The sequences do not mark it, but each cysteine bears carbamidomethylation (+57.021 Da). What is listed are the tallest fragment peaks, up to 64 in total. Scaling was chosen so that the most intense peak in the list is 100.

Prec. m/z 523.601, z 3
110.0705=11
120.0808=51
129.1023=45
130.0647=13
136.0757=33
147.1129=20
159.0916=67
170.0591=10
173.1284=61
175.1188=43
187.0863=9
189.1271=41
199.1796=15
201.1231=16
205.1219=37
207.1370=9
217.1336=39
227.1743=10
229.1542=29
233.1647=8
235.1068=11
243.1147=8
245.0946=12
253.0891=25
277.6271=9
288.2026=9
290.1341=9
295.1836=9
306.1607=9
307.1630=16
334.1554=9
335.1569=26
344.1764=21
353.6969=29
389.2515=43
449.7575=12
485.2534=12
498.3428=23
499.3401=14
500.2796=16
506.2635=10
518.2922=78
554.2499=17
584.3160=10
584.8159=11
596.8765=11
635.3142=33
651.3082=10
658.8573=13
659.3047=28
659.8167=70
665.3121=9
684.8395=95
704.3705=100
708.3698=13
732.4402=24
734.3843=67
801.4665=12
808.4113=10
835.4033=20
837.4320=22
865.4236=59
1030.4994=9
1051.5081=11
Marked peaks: y1 +R (175.1188), y2 +I (288.2026), y3 +T (389.2515), y4 +E (518.2922), y5 +W (704.3705), y10^2+ (684.8395), b2 +SL (201.1231), b5 +YRD (635.3142), b6 +V (734.3843), b7 +M (865.4236), b8 +W (1051.5081), y4-H2O (500.2796), y5-NH3^2+ (344.1764), a2 (173.1284), a7 (837.4320), imm(Y) (136.0757), imm(W) (159.0916)
Peptide: SLYRDVMWETIR
Probability: 99%
PTMs: none | Share of listed intensity explained: 47% | Cleavages seen: 8 of 11 | Neutral mass: 1567.781 Da | Order not shown by the fragments: S1-L2, Y3-D5

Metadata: Experimental condition: run type: standard. Note that fragmentation was by HCD. Origin: chemical peptide synthesis.